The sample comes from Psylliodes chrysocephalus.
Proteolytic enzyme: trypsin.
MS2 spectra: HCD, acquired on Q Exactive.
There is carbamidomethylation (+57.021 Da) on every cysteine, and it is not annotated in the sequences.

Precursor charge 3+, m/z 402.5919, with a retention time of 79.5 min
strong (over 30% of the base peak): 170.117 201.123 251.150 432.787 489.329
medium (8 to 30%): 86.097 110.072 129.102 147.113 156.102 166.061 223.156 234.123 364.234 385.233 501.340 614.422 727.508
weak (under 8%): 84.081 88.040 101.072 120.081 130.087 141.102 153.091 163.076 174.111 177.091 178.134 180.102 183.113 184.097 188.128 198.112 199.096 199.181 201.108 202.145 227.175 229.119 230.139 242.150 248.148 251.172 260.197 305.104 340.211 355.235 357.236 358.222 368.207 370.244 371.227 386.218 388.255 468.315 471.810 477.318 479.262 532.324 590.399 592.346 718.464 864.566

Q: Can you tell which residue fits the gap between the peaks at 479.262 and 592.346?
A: Observed difference: 113.084. Matching residue: leucine or isoleucine (L/I). Residue mass: 113.084.

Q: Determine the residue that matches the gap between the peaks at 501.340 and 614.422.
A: Between the peaks lies a gap of 113.082, matching leucine or isoleucine (L/I), for which the residue mass is 113.084.

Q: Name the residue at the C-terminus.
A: Lysine, written K.

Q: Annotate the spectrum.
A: 147.113 [y1], 260.197 [y2], 388.255 [y3], 501.340 [y4], 251.172 [y4++], 614.422 [y5], 727.508 [y6], 864.566 [y7], 432.787 [y7++], 489.329 [y8++], 229.119 [b2], 479.262 [b4], 592.346 [b5], 129.102 [y1-H2O], 130.087 [y1-NH3], 370.244 [y3-H2O], 371.227 [y3-NH3], 88.040 [a1], 201.123 [a2], 199.181 [int IL-CO], 223.156 [int LH-CO], 227.175 [int IL], 242.150 [int LQ], 251.150 [int LH], 355.235 [int LLQ], 364.234 [int ILH], 468.315 [int LLLQ], 477.318 [int ILHL], 84.081 [Imm-K-NH3], 86.097 [Imm-L/I], 101.072 [Imm-Q], 110.072 [Imm-H]

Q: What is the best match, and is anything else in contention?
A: DILHLLLQLK (99%)